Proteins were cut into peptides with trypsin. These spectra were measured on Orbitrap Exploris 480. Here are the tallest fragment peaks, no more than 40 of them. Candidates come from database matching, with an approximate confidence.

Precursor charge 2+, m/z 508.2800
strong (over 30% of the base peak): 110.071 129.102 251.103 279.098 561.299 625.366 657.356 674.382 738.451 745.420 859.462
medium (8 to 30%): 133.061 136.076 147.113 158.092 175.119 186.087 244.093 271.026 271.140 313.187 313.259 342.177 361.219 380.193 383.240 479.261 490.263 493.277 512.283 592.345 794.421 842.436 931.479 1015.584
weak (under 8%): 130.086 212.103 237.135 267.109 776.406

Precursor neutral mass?
Using (m/z − 1.00728) × 2, the mass is 1014.545 Da.

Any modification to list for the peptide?
No modifications to list.

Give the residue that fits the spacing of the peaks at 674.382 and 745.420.
The observed gap, 71.038, agrees with the residue mass of alanine (A), 71.037.

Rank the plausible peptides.
GVNALAESVR
Certainty: 0.99

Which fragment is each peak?
561.299 y5, 674.382 y6, 859.462 y8, 129.102 a2, 657.356 y6-NH3, 745.420 y7, 271.140 b3, 490.263 y4, 342.177 b4, 842.436 y8-NH3, 175.119 y1, 158.092 y1-NH3, 361.219 y3, 186.087 int. NA

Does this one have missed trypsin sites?
Zero missed sites.